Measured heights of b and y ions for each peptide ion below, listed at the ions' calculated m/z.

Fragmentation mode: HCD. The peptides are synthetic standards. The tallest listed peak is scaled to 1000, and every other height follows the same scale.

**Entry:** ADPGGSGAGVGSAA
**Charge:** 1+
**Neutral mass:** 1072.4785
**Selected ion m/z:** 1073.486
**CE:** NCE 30
| Peak m/z | relative abundance | label |
| :-: | :-: | :-: |
| 887.42 | 1000 | y12 |
| 769.35 | 530 | b10 |
| 613.26 | 350 | b8 |
| 670.28 | 310 | b9 |
| 984.44 | 160 | b13 |
| 542.22 | 130 | b7 |
| 826.37 | 120 | b11 |
| 913.40 | 120 | b12 |
| 461.24 | 100 | y6 |
$$$$

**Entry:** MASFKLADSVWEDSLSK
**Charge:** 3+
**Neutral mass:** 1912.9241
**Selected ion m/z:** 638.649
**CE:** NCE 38
| Peak m/z | relative abundance | label |
| :-: | :-: | :-: |
| 234.14 | 1000 | y2 |
| 864.41 | 1000 | y7 |
| 678.33 | 850 | y6 |
| 549.29 | 650 | y5 |
| 434.26 | 630 | y4 |
| 147.11 | 570 | y1 |
| 203.08 | 430 | b2 |
| 749.40 | 260 | b7 |
| 347.23 | 220 | y3 |
| 290.12 | 200 | b3 |
| 951.46 | 170 | b9 |
| 1050.51 | 130 | y9 |
| 1236.61 | 110 | b11 |
| 1349.66 | 80 | y12 |
| 437.19 | 60 | b4 |
| 565.28 | 60 | b5 |
| 739.38 | 60 | y13^2+ |
| 1165.54 | 60 | y10 |
$$$$

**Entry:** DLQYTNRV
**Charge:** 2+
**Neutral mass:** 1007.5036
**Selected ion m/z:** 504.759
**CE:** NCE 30
| Peak m/z | relative abundance | label |
| :-: | :-: | :-: |
| 652.34 | 1000 | y5 |
| 780.40 | 490 | y6 |
| 489.28 | 460 | y4 |
| 229.12 | 290 | b2 |
| 357.18 | 170 | b3 |
| 388.23 | 140 | y3 |
| 390.70 | 70 | y6^2+ |
| 274.19 | 30 | y2 |
| 118.09 | 20 | y1 |
| 245.14 | 20 | y4^2+ |
| 447.25 | 20 | y7^2+ |
| 520.24 | 20 | b4 |
$$$$

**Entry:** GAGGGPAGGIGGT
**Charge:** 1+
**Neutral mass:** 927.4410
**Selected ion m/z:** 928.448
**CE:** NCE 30
| Peak m/z | relative abundance | label |
| :-: | :-: | :-: |
| 629.33 | 1000 | y8 |
| 582.26 | 930 | b9 |
| 695.35 | 920 | b10 |
| 468.22 | 790 | b7 |
| 397.18 | 680 | b6 |
| 525.24 | 520 | b8 |
| 809.39 | 300 | b12 |
| 686.35 | 280 | y9 |
| 300.13 | 260 | b5 |
| 461.24 | 240 | y6 |
| 752.37 | 240 | b11 |
| 800.39 | 160 | y11 |
$$$$

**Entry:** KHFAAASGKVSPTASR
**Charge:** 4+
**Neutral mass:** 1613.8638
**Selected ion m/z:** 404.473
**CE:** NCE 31
| Peak m/z | relative abundance | label |
| :-: | :-: | :-: |
| 333.19 | 1000 | y3 |
| 618.32 | 950 | y6 |
| 531.29 | 940 | y5 |
| 434.24 | 710 | y4 |
| 717.39 | 580 | y7 |
| 495.27 | 480 | y10^2+ |
| 484.27 | 400 | b4 |
| 555.30 | 340 | b5 |
| 262.15 | 320 | y2 |
| 530.79 | 320 | y11^2+ |
| 413.23 | 260 | b3 |
| 175.12 | 250 | y1 |
| 242.64 | 250 | b4^2+ |
| 278.16 | 200 | b5^2+ |
| 542.80 | 160 | b11^2+ |
| 451.76 | 150 | y9^2+ |
| 566.31 | 150 | y12^2+ |
| 423.25 | 130 | y8^2+ |
| 626.34 | 110 | b6 |
| 313.67 | 100 | b6^2+ |
| 770.39 | 50 | b8 |
| 207.12 | 40 | b3^2+ |
| 357.19 | 40 | b7^2+ |
| 449.75 | 40 | b9^2+ |
| 309.66 | 30 | y6^2+ |
| 394.55 | 30 | b12^3+ |
| 499.28 | 30 | b10^2+ |
| 601.83 | 30 | y13^2+ |
| 713.37 | 30 | b7 |
| 902.51 | 30 | y9 |
| 385.70 | 20 | b8^2+ |
| 845.48 | 20 | y8 |
| 989.54 | 20 | y10 |
| 167.10 | 10 | y3^2+ |
$$$$

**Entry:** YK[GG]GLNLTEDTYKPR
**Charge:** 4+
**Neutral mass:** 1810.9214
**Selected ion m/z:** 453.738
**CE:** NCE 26
| Peak m/z | relative abundance | label |
| :-: | :-: | :-: |
| 505.25 | 1000 | y8^2+ |
| 454.73 | 350 | y7^2+ |
| 561.79 | 300 | y9^2+ |
| 690.36 | 260 | b5 |
| 136.07 | 210 | Imm-Y |
| 618.81 | 150 | y10^2+ |
| 272.17 | 110 | y2 |
| 390.21 | 110 | y6^2+ |
| 576.31 | 110 | b4 |
| 779.40 | 100 | y6 |
| 550.29 | 70 | y13^3+ |
| 563.33 | 70 | y4 |
| 337.17 | 60 | y8^3+ |
| 345.68 | 60 | b5^2+ |
| 400.27 | 60 | y3 |
| 664.38 | 60 | y5 |
| 908.45 | 60 | y7 |
| 332.69 | 50 | y5^2+ |
| 803.44 | 50 | b6 |
| 703.87 | 40 | y12^2+ |
| 1009.49 | 40 | y8 |
| 175.12 | 30 | y1 |
| 374.86 | 30 | y9^3+ |
| 463.23 | 30 | b3 |
$$$$